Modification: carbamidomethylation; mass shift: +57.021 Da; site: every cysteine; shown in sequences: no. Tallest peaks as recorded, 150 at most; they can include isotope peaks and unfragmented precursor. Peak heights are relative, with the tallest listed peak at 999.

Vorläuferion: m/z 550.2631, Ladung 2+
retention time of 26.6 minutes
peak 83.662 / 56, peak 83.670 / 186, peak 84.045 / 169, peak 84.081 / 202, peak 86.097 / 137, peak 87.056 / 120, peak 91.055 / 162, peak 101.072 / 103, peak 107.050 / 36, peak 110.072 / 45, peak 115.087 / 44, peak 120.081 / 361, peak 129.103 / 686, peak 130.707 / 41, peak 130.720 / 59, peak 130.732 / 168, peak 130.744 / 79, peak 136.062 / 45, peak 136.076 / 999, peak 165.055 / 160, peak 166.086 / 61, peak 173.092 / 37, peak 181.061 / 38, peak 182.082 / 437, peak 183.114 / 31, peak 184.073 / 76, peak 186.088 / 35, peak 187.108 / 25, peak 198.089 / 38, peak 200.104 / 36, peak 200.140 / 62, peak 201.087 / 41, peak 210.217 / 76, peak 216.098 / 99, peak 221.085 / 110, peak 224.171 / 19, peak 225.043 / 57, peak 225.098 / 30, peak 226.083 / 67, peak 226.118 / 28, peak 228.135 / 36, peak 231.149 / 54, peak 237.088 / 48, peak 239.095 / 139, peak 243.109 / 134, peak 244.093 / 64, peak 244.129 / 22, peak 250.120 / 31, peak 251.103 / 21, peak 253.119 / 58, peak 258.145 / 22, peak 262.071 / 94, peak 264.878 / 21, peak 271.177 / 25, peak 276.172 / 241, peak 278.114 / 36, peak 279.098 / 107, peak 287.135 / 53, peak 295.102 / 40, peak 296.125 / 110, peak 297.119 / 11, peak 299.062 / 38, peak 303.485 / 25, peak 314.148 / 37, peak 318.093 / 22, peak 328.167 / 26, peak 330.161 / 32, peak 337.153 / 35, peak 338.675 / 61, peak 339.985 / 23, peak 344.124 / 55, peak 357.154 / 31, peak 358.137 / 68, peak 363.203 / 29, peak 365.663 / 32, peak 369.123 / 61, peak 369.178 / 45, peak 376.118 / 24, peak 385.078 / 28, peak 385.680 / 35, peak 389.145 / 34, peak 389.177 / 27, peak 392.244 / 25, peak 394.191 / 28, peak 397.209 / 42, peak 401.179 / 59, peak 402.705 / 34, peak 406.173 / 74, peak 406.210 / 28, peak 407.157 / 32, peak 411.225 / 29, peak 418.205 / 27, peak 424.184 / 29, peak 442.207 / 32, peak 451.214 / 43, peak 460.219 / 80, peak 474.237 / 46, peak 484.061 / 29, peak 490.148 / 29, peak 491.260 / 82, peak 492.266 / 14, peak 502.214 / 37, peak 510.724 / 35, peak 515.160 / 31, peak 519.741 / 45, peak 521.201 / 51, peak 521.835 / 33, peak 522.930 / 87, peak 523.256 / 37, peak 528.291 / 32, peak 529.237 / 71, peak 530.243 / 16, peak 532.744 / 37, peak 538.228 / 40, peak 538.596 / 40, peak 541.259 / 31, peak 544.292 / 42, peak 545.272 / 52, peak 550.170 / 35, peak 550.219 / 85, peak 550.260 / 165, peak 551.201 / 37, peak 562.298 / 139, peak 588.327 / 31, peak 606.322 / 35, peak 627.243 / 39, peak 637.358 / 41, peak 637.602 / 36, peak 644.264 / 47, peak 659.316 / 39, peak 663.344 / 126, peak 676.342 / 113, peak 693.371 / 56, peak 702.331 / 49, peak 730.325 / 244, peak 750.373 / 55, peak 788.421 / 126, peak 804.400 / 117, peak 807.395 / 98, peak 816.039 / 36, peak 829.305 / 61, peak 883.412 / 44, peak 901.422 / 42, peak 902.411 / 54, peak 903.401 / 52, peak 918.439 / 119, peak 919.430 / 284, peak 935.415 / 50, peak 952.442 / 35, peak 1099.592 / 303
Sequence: FKSQANQNY [99%]
Mass error: +2.0 ppm
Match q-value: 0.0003
Protein match: Proline-rich nuclear receptor coactivator 2 (PNRC2, Q9NPJ4)
Protein positions: 85-93
Species: Homo sapiens
Neutral mass: 1098.512 Da
Residues whose order the peaks leave open: none
Ion assignments: 84.045 is imm. Q-NH3; 84.081 is imm. K-NH3; 87.056 is imm. N; 101.072 is imm. Q; 120.081 is imm. F; 136.076 is imm. Y; 182.082 is y1+; 276.172 is b2+; 278.114 is y2-H2O+; 279.098 is y2-NH3+; 287.135 is internal SQA; 296.125 is y2+; 314.148 is internal QAN; 330.161 is b6-NH3++; 338.675 is b6++; 357.154 is internal NQN; 363.203 is b3+; 394.191 is b7-NH3++; 401.179 is internal SQAN; 402.705 is b7++; 406.173 is y3-H2O+; 407.157 is y3-NH3+; 424.184 is y3+; 442.207 is internal QANQ; 451.214 is b8-NH3++; 474.237 is b4-NH3+; 491.260 is b4+; 492.266 is b4+ isotope; 521.201 is y4-NH3+; 538.228 is y4+; 541.259 is precursor-H2O++; 544.292 is b5-H2O+; 545.272 is b5-NH3+; 550.260 is precursor++; 562.298 is b5+; 659.316 is b6-NH3+; 676.342 is b6+; 804.400 is b7+; 901.422 is b8-NH3+; 918.439 is b8+; 935.415 is y8-NH3+; 952.442 is y8+

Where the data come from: The sample was sourced from Homo sapiens. The peptides under study were measured in the absence of a protease digestion step. Acquisition was done on Q Exactive HF.